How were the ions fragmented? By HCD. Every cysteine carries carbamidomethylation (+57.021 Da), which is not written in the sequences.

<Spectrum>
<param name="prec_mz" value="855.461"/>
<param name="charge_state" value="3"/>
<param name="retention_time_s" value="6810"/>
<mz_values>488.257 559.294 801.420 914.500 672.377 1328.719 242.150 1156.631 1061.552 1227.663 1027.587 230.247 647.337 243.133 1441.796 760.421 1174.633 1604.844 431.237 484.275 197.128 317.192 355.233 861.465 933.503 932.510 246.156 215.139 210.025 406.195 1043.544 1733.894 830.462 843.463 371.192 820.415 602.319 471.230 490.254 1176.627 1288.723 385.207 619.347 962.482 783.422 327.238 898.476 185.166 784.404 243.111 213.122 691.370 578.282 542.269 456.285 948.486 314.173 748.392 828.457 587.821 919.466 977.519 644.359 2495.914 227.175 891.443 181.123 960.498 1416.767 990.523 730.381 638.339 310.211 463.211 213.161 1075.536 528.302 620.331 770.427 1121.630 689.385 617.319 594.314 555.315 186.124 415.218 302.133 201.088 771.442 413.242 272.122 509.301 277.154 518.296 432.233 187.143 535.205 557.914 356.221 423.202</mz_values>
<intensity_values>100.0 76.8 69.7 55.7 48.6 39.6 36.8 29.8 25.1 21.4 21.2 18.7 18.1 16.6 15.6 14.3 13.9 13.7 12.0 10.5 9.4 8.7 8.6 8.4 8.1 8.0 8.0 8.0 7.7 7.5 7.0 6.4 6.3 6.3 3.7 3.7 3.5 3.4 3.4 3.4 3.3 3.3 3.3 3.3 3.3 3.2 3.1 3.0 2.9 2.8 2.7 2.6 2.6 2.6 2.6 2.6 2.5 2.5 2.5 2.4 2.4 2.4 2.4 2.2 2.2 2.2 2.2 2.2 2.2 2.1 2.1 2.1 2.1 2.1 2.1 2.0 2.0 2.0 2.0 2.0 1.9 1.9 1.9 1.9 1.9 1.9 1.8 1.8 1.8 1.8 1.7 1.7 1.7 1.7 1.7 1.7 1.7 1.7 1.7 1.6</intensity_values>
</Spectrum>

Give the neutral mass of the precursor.
Take the m/z, subtract 1.00728, multiply what remains by 3, and you get 2563.361 Da.

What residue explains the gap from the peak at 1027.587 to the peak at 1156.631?
Observed 129.044, residue mass 129.043, matched to glutamate (E).

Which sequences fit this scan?
PVYM(ox)AAVIEYLAAEILELAGNAAR
Confidence: 85%

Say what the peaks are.
185.166 [int(VI-CO)]; 197.128 [b2]; 201.088 [int(AE)]; 213.161 [int(VI)]; 215.139 [int(IE-CO)]; 227.175 [int(IL)]; 242.150 [int(AAV)]; 243.111 [int(AGN)]; 243.133 [int(IE)]; 246.156 [y2]; 272.122 [int(AAE)]; 277.154 [int(YL)]; 314.173 [int(AEI)]; 317.192 [y3]; 355.233 [int(AAVI)]; 371.192 [int(ELAG)]; 385.207 [int(LAAE)]; 406.195 [int(IEY)]; 431.237 [y4]; 471.230 [y5-NH3]; 488.257 [y5]; 542.269 [y6-NH3]; 559.294 [y6]; 672.377 [y7]; 801.420 [y8]; 914.500 [y9]; 1027.587 [y10]; 1156.631 [y11]; 1227.663 [y12]

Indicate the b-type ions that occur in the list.
b2.

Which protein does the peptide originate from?
Core histone macro-H2A.2 (MACROH2A2, Q9P0M6), residues 46 to 69.